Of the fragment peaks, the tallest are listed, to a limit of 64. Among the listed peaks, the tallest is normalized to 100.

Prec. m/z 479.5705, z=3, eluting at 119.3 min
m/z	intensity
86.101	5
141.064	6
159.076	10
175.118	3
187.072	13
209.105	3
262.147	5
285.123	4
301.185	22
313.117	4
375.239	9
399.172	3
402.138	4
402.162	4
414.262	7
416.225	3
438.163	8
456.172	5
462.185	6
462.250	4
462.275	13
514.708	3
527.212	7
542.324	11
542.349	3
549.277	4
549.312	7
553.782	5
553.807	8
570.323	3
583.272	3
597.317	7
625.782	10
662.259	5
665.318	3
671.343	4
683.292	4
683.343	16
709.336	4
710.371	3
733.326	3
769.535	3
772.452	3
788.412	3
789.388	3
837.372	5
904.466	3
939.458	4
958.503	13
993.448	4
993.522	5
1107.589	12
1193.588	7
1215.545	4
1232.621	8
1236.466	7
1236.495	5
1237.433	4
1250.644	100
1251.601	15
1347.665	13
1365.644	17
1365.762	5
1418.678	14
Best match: ADGSLRQC[Carbamidomethyl]SSISR, firm, 99%
Modified residues: carbamidomethylation on C8 | Chemical formula: C55H97N21O22S | Theoretical neutral mass: 1435.6838 Da | Error: +4.1 ppm | Measured neutral mass: 1435.690 Da | Order taken from the database: none
Peak identities: y_1+ 175.118 | y_2+ 262.147 | y_3+ 375.239 | y_4+ 462.275 | y_5+ 549.312 | y_6+ 709.336 | y_7+ 837.372 | y_8+ 993.522 | y_9++ 553.782 | y_10+ 1193.588 | y_10++ 597.317 | y_11+ 1250.644 | y_12+ 1365.644 | y_12++ 683.343 | b_2+ 187.072 | y_11-H2O+ 1232.621 | y_12-H2O+ 1347.665 | b_4-H2O+ 313.117 | b_6-NH3+ 583.272 | b_7-H2O+ 710.371 | a_2+ 159.076

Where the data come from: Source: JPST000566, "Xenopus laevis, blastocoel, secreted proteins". The sample comes from Xenopus laevis. The proteins underwent trypsin digestion.